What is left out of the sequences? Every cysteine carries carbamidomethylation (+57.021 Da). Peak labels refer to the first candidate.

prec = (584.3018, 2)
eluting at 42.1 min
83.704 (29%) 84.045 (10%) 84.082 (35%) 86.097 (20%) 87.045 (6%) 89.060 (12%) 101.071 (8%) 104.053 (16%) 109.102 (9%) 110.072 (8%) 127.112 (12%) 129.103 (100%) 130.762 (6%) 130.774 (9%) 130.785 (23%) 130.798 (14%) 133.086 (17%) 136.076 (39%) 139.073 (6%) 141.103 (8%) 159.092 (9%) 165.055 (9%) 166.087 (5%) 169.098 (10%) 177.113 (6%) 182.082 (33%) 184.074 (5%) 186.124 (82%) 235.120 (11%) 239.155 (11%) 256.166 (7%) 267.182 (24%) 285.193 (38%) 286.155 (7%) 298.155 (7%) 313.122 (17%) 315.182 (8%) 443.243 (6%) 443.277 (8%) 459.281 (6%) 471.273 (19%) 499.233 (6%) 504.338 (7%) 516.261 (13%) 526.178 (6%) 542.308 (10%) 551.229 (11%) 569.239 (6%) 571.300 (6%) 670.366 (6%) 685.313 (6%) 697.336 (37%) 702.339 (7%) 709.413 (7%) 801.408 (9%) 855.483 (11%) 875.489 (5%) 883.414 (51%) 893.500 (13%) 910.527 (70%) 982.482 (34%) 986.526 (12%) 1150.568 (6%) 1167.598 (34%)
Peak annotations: y1 +Y 182.082 | y2 +M 313.122 | y4 +QQ 569.239 | y5 +K 697.336 | y6 +W 883.414 | y7 +V 982.482 | b2 +GK 186.124 | b3 +V 285.193 | b4 +W 471.273 | b7 +KQQ 855.483 | b8 +M 986.526 | y4-H2O 551.229 | b2-NH3 169.098 | b3-H2O 267.182 | b6-H2O 709.413 | a4 443.277 | parent 1167.598 | VW internal 286.155 | WK internal 315.182 | WKQ internal 443.243 | KQQM internal 516.261 | VWKQ internal 542.308 | WKQQ internal 571.300 | imm(Q-NH3) 84.045 | imm(K-NH3) 84.082 | imm(Q) 101.071 | imm(M) 104.053 | imm(Y) 136.076 | imm(W) 159.092
Plausible peptides:
- GKVWKQQMY - 99%
Precursor error: -1.4 ppm; Backbone bonds with an ion: 6 of 8; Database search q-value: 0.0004; Protein's organism: Homo sapiens

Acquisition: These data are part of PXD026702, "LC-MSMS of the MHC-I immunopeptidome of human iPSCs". Sampled organism(s): Homo sapiens. The sample: strain: Fibro-iPSC; material: cells; treatment: interferon gamma; dose: 40 ng/mL; time: 72 hours; extract: MHC class I immunoprecipitation (W6/32). No digest: the peptides were measured without adding a protease. Acquisition was done on Q Exactive HF.